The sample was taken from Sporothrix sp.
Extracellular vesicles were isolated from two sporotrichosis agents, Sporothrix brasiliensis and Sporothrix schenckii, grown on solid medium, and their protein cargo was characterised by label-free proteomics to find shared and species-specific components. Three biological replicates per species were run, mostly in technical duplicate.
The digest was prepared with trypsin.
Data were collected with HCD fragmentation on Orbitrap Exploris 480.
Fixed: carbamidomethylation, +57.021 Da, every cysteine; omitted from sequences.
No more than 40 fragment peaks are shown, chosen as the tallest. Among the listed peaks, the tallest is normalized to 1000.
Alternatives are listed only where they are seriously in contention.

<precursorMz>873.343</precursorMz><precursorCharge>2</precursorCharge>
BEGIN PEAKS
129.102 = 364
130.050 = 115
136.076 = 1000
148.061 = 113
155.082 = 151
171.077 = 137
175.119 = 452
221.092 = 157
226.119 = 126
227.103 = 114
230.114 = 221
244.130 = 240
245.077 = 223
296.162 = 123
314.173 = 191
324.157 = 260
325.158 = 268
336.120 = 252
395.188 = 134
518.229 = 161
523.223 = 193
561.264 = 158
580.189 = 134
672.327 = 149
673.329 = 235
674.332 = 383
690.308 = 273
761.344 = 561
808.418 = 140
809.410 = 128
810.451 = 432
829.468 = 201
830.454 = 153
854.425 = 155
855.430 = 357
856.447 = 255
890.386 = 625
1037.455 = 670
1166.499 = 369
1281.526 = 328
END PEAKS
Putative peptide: YGDEDEFEAEQEER
Estimated probability: 99%
Modifications: none
Chemical formula: C72H100N18O33
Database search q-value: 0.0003
Stretches of unproven order: Y1-G2, Q11-E13
Fragment ions:
y1: 175.119
y4: 561.264
y5: 690.308
y6: 761.344
y7: 890.386
y8: 1037.455
y9: 1166.499
y10: 1281.526
b2: 221.092
b3: 336.120
b5: 580.189
internal DE: 245.077
imm Y: 136.076